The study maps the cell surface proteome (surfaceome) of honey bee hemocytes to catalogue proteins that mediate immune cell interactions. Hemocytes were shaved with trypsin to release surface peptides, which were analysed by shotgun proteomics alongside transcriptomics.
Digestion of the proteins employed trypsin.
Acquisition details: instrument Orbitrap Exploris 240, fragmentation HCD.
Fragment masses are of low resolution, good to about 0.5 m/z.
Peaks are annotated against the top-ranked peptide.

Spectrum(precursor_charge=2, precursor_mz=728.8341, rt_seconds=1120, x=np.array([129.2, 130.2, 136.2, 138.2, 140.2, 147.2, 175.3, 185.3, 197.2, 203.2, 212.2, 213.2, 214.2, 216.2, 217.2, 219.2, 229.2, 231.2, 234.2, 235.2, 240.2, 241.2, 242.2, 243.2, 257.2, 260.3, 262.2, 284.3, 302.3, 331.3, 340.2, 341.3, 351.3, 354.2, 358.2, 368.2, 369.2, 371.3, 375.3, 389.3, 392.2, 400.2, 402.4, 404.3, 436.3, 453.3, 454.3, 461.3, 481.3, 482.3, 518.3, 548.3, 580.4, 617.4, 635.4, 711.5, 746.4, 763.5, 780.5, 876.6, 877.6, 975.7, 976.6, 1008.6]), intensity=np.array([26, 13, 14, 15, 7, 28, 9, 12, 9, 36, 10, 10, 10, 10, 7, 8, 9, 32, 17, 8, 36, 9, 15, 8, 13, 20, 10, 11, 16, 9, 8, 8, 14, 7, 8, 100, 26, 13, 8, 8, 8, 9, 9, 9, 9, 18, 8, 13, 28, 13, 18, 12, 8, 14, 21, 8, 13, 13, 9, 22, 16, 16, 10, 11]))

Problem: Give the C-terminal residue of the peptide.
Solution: Lysine (K)

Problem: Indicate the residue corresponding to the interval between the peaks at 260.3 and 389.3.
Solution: Delta = 129.0; match: glutamate (E) (residue mass 129.0).

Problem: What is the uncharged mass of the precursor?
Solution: Take the m/z, subtract 1.00728, multiply what remains by 2, and you get 1455.654 Da.

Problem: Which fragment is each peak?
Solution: 203.2 a2, 231.2 b2, 147.2 y1, 129.2 y1-18, 260.3 y2, 518.3 y4, 302.3 b3, 242.2 y2-18, 136.2 imm. Y, 617.4 y5, 763.5 y6-17, 371.3 y3-18, 1008.6 y8, 284.3 b3-18, 213.2 b2-18, 780.5 y6, 389.3 y3

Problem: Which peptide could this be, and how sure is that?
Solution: TEAM(+15.99)NNYVEELK
Estimated probability: 99%

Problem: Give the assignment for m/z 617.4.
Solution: m/z 617.4 = y5; the last 5 residues (VEELK), charge 1+.